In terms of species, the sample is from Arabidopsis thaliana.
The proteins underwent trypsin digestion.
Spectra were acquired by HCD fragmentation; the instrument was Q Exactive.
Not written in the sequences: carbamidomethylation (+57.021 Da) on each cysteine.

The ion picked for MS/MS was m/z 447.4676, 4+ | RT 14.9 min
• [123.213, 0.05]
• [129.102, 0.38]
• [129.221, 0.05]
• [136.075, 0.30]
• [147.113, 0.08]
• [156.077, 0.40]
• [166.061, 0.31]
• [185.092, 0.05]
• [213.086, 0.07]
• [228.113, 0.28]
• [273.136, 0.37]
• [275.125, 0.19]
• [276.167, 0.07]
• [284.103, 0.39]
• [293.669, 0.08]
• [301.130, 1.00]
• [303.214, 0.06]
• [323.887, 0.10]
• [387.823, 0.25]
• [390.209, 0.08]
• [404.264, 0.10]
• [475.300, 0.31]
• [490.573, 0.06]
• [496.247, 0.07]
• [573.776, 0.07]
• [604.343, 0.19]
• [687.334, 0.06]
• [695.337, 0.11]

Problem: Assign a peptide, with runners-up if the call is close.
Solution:
- YHPDKNQGNEEATRK (confidence 0.99)

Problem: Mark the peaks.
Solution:
mz,ion
129.102,y1-H2O
136.075,Imm-Y
147.113,y1
185.092,internal PD-CO
213.086,internal PD
273.136,a2
293.669,y5-H2O(2+)
301.130,b2
303.214,y2
404.264,y3
475.300,y4
496.247,y13(3+)
573.776,y10(2+)
604.343,y5
695.337,y12(2+)

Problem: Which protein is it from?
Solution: DnaJ protein ERDJ3B (ERDJ3B, Q9LZK5), residues 53 to 67 (not unique: other genes encoding it, 1).